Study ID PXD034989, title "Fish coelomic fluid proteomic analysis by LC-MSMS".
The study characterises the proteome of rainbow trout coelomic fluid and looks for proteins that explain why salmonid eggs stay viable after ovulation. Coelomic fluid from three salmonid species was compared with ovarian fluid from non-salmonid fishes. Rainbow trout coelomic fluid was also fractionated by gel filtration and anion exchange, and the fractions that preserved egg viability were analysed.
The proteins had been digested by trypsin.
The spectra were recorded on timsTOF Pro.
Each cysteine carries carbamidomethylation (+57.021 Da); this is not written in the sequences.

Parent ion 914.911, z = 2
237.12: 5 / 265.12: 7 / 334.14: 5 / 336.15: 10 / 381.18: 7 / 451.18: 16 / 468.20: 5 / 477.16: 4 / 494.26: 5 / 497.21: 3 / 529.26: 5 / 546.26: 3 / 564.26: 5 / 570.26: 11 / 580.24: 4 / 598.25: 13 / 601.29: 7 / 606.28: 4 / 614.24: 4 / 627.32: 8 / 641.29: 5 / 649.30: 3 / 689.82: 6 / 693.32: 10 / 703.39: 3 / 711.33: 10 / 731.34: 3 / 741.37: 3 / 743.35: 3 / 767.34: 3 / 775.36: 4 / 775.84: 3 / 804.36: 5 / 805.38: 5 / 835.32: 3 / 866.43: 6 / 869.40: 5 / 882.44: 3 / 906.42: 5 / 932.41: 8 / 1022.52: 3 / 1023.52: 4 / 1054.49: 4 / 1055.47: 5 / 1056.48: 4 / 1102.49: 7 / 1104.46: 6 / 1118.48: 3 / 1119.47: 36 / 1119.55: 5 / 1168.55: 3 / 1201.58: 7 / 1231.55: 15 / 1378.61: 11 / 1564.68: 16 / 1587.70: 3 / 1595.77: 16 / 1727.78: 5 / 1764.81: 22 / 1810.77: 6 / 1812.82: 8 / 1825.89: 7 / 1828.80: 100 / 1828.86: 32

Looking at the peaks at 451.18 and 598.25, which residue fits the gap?
Difference 147.07, in line with phenylalanine (F) (residue mass 147.07).

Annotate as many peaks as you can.
y3 +SM(+15.99)K: 381.18
y4 +I: 494.26
y5 +M(+15.99): 641.29
y6 +Y: 804.36
y7 +Q: 932.41
y9 +GE: 1118.48
y10 +L: 1231.55
y11 +F: 1378.61
y11²⁺: 689.82
y13 +AD: 1564.68
y14 +Y: 1727.78
b2 +TY: 265.12
b3 +A: 336.15
b4 +D: 451.18
b5 +F: 598.25
b6 +L: 711.33
b5-H2O: 580.24
b6-H2O: 693.32
a2: 237.12
precursor: 1828.80
int ADF: 334.14

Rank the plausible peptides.
1. TYADFLGEQYM(+15.99)ISM(+15.99)K - almost certain, 99%

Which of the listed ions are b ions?
b2, b3, b4, b5 and b6.

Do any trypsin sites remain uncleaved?
Missed cleavages: none.